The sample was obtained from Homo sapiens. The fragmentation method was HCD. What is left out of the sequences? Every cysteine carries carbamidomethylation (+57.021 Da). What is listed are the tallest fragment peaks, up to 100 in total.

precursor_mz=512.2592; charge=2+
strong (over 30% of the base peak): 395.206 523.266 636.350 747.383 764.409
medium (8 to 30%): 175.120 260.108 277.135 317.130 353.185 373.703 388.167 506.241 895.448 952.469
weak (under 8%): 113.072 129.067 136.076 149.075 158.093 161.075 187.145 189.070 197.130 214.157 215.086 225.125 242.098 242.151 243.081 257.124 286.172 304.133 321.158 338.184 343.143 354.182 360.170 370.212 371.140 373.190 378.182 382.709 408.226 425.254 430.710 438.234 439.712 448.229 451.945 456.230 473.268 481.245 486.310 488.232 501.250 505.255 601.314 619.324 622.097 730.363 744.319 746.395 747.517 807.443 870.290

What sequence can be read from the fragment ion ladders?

For the precursor at m/z 512.2592 in charge state 2+, the neutral mass is 1022.504 Da.

The y ladder begins at 19.018 (water plus a proton) and is read from the C-terminus:
y1 175.120: +156.102 = R
y2 338.184: +163.064 = Y
y3 395.206: +57.022 = G
y4 523.266: +128.060 = Q
y5 636.350: +113.084 = L/I
y6 764.409: +128.059 = Q
y7 895.448: +131.039 = M
y8 952.469: +57.021 = G
Delta mass, final y ion to intact peptide (MH+): 71.04 = A

b series, N-terminal end first, starting from the mass of a proton (1.007):
b ion 129.067: +128.060 = a gap that fits Q, or A + G (order open)
b ion 260.108: +131.041 = M
b ion 388.167: +128.059 = Q
b ion 501.250: +113.083 = L/I

Record: peptide AGMQLQGYR, matched; mass 1022.497 Da, calculated. Caveat: nothing in these steps tells L from I.

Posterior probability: 99%
Identified fragments: 129.067 (b2) | 136.076 (imm Y) | 158.093 (y1-NH3) | 161.075 (internal-GM-CO) | 175.120 (y1) | 189.070 (internal-GM) | 214.157 (internal-QL-CO) | 242.098 (b3-H2O) | 242.151 (internal-QL) | 260.108 (b3) | 317.130 (internal-GMQ) | 321.158 (y2-NH3) | 338.184 (y2) | 360.170 (a4) | 370.212 (internal-QLQ) | 371.140 (b4-NH3) | 373.190 (internal-MQL) | 378.182 (y3-NH3) | 382.709 (y6++) | 388.167 (b4) | 395.206 (y3) | 439.712 (y7-NH3++) | 448.229 (y7++) | 501.250 (b5) | 505.255 (y4-H2O) | 506.241 (y4-NH3) | 523.266 (y4) | 619.324 (y5-NH3) | 636.350 (y5) | 747.383 (y6-NH3) | 764.409 (y6) | 895.448 (y7) | 952.469 (y8)